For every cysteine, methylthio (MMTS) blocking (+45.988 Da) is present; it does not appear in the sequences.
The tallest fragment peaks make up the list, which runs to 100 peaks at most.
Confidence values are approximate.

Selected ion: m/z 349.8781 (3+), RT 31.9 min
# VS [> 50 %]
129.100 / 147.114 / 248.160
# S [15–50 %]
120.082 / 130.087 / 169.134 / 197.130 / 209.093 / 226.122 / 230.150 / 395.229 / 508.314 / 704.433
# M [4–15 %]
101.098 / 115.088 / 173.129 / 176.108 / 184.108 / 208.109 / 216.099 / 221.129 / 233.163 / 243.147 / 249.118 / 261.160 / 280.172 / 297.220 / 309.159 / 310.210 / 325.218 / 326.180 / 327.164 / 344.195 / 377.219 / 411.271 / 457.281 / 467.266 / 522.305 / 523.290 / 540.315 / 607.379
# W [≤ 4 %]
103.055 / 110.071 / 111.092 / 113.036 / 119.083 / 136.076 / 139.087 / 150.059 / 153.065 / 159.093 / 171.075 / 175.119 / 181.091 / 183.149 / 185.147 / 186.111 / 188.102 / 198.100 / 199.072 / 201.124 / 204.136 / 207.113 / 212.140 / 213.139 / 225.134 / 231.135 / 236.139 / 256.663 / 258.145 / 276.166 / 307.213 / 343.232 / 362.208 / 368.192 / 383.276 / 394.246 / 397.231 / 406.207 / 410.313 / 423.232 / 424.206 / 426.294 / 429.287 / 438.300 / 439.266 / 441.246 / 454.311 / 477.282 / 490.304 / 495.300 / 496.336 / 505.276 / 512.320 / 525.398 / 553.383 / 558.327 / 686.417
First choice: TNKPVIFTK
Probability: 0.99
PTMs: none
Monoisotopic mass: 1046.6124 Da
Cleavages seen: 7 of 8
Order taken from the database: T1-N2
Fragment assignments:
* 147.114 = y1
* 248.160 = y2
* 395.229 = y3
* 508.314 = y4
* 607.379 = y5
* 704.433 = y6
* 216.099 = b2
* 344.195 = b3
* 441.246 = b4
* 221.129 = b4++
* 540.315 = b5
* 130.087 = y1-NH3
* 230.150 = y2-H2O
* 231.135 = y2-NH3
* 377.219 = y3-H2O
* 490.304 = y4-H2O
* 686.417 = y6-H2O
* 199.072 = b2-NH3
* 326.180 = b3-H2O
* 327.164 = b3-NH3
* 423.232 = b4-H2O
* 522.305 = b5-H2O
* 523.290 = b5-NH3
* 188.102 = a2
* 512.320 = a5
* 169.134 = internal-PV-CO
* 197.130 = internal-PV
* 233.163 = internal-IF-CO
* 243.147 = internal-NK
* 261.160 = internal-IF
* 362.208 = internal-IFT
* 439.266 = internal-NKPV
* 457.281 = internal-PVIF
* 558.327 = internal-PVIFT
* 120.082 = immonium F

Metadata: The sample was prepared from Solanum tuberosum. Experimental condition: material: tuber tissue. Digestion: trypsin. Instrument: Q Exactive.